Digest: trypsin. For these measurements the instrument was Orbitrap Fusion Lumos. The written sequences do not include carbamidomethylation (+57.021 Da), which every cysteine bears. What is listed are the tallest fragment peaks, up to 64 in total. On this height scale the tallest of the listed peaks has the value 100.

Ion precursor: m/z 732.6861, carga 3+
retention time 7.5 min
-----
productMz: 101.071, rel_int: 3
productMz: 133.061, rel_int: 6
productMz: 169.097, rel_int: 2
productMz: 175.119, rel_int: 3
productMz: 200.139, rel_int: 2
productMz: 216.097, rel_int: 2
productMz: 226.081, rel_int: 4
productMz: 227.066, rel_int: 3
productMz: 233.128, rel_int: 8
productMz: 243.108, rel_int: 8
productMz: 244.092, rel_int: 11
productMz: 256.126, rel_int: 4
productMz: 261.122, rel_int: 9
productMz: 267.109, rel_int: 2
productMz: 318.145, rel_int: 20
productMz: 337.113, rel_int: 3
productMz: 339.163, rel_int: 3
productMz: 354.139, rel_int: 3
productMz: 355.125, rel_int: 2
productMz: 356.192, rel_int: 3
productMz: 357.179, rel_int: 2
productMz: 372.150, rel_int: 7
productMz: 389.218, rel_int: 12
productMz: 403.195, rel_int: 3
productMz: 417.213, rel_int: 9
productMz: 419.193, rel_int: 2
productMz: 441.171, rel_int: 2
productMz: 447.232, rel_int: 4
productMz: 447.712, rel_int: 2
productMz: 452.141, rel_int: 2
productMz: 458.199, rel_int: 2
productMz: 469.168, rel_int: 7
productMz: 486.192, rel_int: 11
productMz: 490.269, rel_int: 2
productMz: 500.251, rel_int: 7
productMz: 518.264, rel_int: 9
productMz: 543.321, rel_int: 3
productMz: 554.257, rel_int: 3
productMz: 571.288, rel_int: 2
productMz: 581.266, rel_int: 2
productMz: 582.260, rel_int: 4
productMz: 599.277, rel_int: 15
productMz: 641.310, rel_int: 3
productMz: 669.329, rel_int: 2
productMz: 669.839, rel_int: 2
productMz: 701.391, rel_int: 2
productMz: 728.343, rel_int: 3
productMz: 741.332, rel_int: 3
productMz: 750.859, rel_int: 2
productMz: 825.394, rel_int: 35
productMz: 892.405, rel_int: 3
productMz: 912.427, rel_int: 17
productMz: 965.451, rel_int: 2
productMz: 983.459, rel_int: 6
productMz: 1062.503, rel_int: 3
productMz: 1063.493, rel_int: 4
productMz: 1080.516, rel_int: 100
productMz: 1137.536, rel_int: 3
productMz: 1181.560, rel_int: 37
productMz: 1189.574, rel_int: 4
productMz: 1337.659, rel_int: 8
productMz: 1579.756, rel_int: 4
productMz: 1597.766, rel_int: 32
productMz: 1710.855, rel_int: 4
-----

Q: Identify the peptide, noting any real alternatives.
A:
1. DQQNLPYGVTPASPSGHSQGR - near certain

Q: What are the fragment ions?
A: 101.07 = immonium Q | 169.10 = internal PA | 175.12 = y1 | 216.10 = a2 | 226.08 = b2-H2O | 227.07 = b2-NH3 | 233.13 = internal PY-CO | 243.11 = internal QN | 244.09 = b2 | 261.12 = internal PY | 318.15 = internal PYG | 354.14 = b3-H2O | 355.13 = b3-NH3 | 356.19 = internal QNL | 357.18 = internal TPAS | 372.15 = b3 | 417.21 = internal PYGV | 447.23 = y4 | 447.71 = y9-H2O++ | 458.20 = a4 | 469.17 = b4-NH3 | 486.19 = b4 | 518.26 = internal PYGVT | 581.27 = b5-H2O | 599.28 = b5 | 641.31 = y6 | 669.33 = y14++ | 728.34 = y7 | 750.86 = y15++ | 825.39 = y8 | 912.43 = y9 | 965.45 = y10-H2O | 983.46 = y10 | 1062.50 = y11-H2O | 1063.49 = y11-NH3 | 1080.52 = y11 | 1181.56 = y12 | 1337.66 = y14 | 1579.76 = y16-H2O | 1597.77 = y16 | 1710.86 = y17

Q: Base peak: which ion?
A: m/z 1080.516 is assigned as y11, that is, the last 11 residues (PASPSGHSQGR), charge 1+.